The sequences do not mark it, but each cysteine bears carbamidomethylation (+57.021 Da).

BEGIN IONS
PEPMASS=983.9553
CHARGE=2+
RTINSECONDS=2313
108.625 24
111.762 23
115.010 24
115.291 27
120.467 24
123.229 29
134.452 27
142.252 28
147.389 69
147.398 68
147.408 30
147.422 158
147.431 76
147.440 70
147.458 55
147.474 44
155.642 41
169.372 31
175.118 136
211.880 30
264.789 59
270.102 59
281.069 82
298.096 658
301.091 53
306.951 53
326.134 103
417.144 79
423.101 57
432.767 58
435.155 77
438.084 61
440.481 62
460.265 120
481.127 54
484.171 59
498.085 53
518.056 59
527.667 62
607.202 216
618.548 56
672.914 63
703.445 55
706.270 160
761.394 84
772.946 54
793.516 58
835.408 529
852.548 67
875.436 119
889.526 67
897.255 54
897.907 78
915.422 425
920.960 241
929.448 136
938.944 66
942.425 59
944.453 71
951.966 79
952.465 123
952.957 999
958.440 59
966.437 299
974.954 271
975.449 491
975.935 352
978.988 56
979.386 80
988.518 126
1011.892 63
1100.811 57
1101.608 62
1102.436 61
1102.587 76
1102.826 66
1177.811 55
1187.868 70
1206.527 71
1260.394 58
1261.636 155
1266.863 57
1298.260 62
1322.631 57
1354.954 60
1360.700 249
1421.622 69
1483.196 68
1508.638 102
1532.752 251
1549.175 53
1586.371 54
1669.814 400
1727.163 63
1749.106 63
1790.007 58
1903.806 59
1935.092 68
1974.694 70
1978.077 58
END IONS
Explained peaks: 175.118 [y1] | 460.265 [y3] | 761.394 [y6] | 875.436 [y7] | 988.518 [y8] | 1101.608 [y9] | 1261.636 [y10] | 1360.700 [y11] | 1532.752 [y13] | 1669.814 [y14] | 835.408 [y14²⁺] | 915.422 [y15²⁺] | 298.096 [b2] | 435.155 [b3] | 607.202 [b5] | 706.270 [b6] | 979.386 [b8] | 417.144 [b3-H2O] | 270.102 [a2] | 974.954 [prec-H2O²⁺] | 975.449 [prec-NH3²⁺]
Call: HCHGDVCILNATEWVR
How sure: 0.99
PTMs: only the fixed ones
Calculated mass: 1965.8938 Da
Precursor error: +1.1 ppm
Matched intensity: 42%
Measured neutral mass: 1965.896 Da
Stretches of unproven order: G4-D5, A11-E13, W14-V15

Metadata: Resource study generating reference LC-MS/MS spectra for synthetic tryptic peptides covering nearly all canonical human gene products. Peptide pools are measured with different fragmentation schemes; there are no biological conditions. MS/MS fragmentation: HCD. Material: synthetic peptides.